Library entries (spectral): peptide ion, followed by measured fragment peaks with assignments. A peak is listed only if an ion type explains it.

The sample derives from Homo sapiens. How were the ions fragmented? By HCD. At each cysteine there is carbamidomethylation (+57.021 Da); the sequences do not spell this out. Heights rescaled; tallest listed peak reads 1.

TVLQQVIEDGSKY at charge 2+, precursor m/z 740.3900
173.129 = 1.00 "a2"
201.124 = 0.88 "b2"
811.381 = 0.47 "y7"
1279.663 = 0.44 "y11"
242.150 = 0.36 "int(LQ)"
136.076 = 0.33 "imm(Y)"
1038.509 = 0.30 "y9"
1021.484 = 0.29 "y9-17"
698.297 = 0.28 "y6"
910.457 = 0.27 "y8"
454.230 = 0.24 "y4"
1166.579 = 0.23 "y10"
310.176 = 0.22 "y2"
1149.530 = 0.19 "y10-17"
370.209 = 0.12 "int(LQQ)"
569.254 = 0.12 "y5"
185.165 = 0.10 "int(VL-28)"
213.160 = 0.09 "int(VL)"
442.267 = 0.09 "b4"
314.207 = 0.07 "b3"
228.134 = 0.07 "int(QV)"
257.126 = 0.06 "int(QQ)"
200.139 = 0.06 "int(QV-28)"
183.113 = 0.05 "b2-18"
Match confidence: firm, 99%

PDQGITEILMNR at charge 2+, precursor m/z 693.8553
876.461 = 1.00 "y7"
1046.572 = 0.47 "y9"
341.146 = 0.36 "b3"
533.286 = 0.35 "y4"
213.086 = 0.33 "b2"
1289.658 = 0.32 "y11"
175.118 = 0.27 "y1"
1174.636 = 0.23 "y10"
483.254 = 0.22 "a5"
989.541 = 0.21 "y8"
398.169 = 0.18 "b4"
775.413 = 0.13 "y6"
420.200 = 0.12 "y3"
646.366 = 0.12 "y5"
185.092 = 0.12 "a2"
511.249 = 0.11 "b5"
578.811 = 0.10 "y10-18^2+"
949.507 = 0.09 "b9-18"
1157.592 = 0.08 "y10-17"
Match confidence: firm, 99%

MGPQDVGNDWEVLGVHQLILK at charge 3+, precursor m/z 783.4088
907.577 = 1.00 "y8"
1020.656 = 0.60 "y9"
720.715 = 0.55 "y19^3+"
860.963 = 0.50 "y15^2+"
751.480 = 0.43 "y6"
260.197 = 0.40 "y2"
968.015 = 0.35 "y17^2+"
1119.726 = 0.33 "y10"
341.145 = 0.30 "int(PQD)"
914.370 = 0.28 "b9"
1248.767 = 0.26 "y11"
398.166 = 0.25 "int(GPQD)"
283.141 = 0.24 "int(GPQ)"
833.523 = 0.24 "y7-17"
414.181 = 0.24 "b4"
511.198 = 0.20 "b5-18"
560.366 = 0.11 "y10^2+"
529.212 = 0.11 "b5"
614.427 = 0.11 "y5"
440.212 = 0.10 "int(PQDV)"
373.280 = 0.09 "y3"
910.505 = 0.09 "y16^2+"
Match confidence: firm, 99%

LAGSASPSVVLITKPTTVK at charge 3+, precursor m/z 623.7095
157.134 = 1.00 "a2"
545.332 = 0.66 "y5"
1000.644 = 0.64 "y9"
185.129 = 0.60 "b2"
691.939 = 0.57 "y13^2+"
774.475 = 0.49 "y7"
1099.715 = 0.47 "y10"
887.562 = 0.44 "y8"
129.103 = 0.32 "y1-18"
266.151 = 0.27 "int(PSV-18)"
284.162 = 0.26 "int(PSV)"
673.428 = 0.25 "y6"
1382.867 = 0.23 "y13"
198.088 = 0.21 "int(AGS-18)"
735.460 = 0.19 "y14^2+"
201.125 = 0.19 "int(TV)"
383.230 = 0.16 "int(PSVV)"
147.114 = 0.15 "y1"
527.319 = 0.14 "y5-18"
185.093 = 0.12 "int(SP)"
167.082 = 0.12 "int(SP-18)"
130.087 = 0.10 "y1-17"
496.314 = 0.10 "int(PSVVL)"
216.099 = 0.10 "int(AGS)"
157.098 = 0.09 "int(SP-28)"
242.151 = 0.09 "b3"
469.244 = 0.09 "b6-18"
159.077 = 0.08 "int(SA)"
770.973 = 0.07 "y15^2+"
145.062 = 0.07 "int(GS)"
609.402 = 0.07 "int(PSVVLI)"
311.172 = 0.06 "b4-18"
1198.780 = 0.06 "y11"
131.082 = 0.06 "int(SA-28)"
Match confidence: firm, 99%